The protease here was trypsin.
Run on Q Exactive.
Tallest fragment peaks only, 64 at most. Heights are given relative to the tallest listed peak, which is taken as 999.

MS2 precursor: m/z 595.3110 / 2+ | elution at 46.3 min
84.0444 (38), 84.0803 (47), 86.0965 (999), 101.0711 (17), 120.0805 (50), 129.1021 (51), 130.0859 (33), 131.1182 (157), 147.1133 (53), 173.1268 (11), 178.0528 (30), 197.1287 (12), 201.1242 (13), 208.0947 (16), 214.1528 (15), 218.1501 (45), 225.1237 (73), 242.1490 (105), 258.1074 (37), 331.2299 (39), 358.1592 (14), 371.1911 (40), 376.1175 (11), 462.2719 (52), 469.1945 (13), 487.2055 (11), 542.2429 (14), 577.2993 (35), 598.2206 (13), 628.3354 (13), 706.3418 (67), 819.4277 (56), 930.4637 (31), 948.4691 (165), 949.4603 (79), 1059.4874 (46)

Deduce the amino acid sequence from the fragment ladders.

Precursor m/z 595.3110 at 2+ works out to 1188.607 Da neutral mass.

y ladder, starting at 19.018 for water plus a proton, read from the C-terminus:
y1 147.1133: +128.0955 = K
y2 218.1501: +71.0368 = A
y3 331.2299: +113.0798 = L/I
y4 462.2719: +131.0420 = M
y5 577.2993: +115.0274 = D
y6 706.3418: +129.0425 = E
y7 819.4277: +113.0859 = L/I
y8 948.4691: +129.0414 = E
MH+ minus the last y ion: 241.15 = a gap that may be L/I + Q (this step gives no order)

The b series is read from the N-terminus and starts from a proton (1.007):
b2 242.1490: +241.1417 = a gap that may be L/I + Q (this step gives no order)
b3 371.1911: +129.0421 = E

Partial sequence: [241.1417]ELEDMLAK. Any L could be I.

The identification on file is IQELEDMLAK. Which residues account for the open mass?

IQ weighs 241.143, for the gap of 241.1417.
Peptide mass: 1188.606 Da (calculated).

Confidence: 99%
Peak assignments: 147.1133 = y1, 218.1501 = y2, 331.2299 = y3, 462.2719 = y4, 577.2993 = y5, 706.3418 = y6, 819.4277 = y7, 948.4691 = y8, 242.1490 = b2, 371.1911 = b3, 129.1021 = y1-18, 130.0859 = y1-17, 201.1242 = y2-17, 930.4637 = y8-18, 1059.4874 = y9-17, 225.1237 = b2-17, 214.1528 = a2, 258.1074 = internal-QE, 358.1592 = internal-LED, 376.1175 = internal-EDM, 487.2055 = internal-ELED, 84.0444 = E-18 immonium, 84.0803 = K-17 immonium, 86.0965 = L/I immonium, 101.0711 = Q immonium